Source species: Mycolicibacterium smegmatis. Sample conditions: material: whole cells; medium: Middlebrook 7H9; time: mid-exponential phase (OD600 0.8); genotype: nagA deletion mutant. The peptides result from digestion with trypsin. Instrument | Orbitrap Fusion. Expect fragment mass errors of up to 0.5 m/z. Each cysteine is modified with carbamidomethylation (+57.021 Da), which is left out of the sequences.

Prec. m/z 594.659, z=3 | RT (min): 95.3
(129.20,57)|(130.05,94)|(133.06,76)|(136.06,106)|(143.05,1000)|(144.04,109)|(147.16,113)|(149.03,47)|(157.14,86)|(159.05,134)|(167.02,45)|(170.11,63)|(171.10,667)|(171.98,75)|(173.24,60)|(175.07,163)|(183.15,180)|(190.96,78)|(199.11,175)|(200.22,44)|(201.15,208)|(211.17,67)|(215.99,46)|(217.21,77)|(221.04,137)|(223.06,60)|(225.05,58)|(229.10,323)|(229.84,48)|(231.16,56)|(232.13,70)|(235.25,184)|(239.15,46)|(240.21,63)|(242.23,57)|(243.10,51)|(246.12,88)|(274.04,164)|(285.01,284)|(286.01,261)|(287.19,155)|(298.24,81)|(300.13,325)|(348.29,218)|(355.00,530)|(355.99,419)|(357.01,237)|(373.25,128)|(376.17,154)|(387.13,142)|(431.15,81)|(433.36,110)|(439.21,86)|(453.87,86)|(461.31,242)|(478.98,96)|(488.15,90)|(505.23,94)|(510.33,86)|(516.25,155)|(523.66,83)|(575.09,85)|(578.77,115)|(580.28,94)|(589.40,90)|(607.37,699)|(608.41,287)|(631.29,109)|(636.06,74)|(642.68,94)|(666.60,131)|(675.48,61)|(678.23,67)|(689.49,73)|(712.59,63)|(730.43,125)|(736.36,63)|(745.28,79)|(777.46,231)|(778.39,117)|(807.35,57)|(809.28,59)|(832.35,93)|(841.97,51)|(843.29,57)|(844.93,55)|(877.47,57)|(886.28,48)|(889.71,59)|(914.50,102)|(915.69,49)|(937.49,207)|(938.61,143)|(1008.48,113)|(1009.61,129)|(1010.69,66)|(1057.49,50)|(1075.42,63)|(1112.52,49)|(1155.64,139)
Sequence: GLEVVEFACGIPHLLK
Match probability: 99%
Runners-up: none close
PTMs: only the fixed ones
Chemical formula: C82H132N20O22S
Monoisotopic mass: 1780.9546 Da
Bond coverage: 11 of 15
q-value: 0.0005
Taxon: Mycolicibacterium smegmatis
Precursor neutral mass: 1780.955 Da
Residues whose order the peaks leave open: G1-L2, G10-I11
Fragment matches: y1-NH3 130.05, a2 143.05, y1 147.16, b2 171.10, y2-H2O 242.23, b3 300.13, y3 373.25, y9 2+ 505.23, y4 510.33, y10 2+ 578.77, y5-H2O 589.40, y5 607.37, y5 iso1 608.41, y11 2+ 642.68, y7 777.46, y7 iso1 778.39, y8 937.49, y8 iso1 938.61, y9 1008.48, y10 1155.64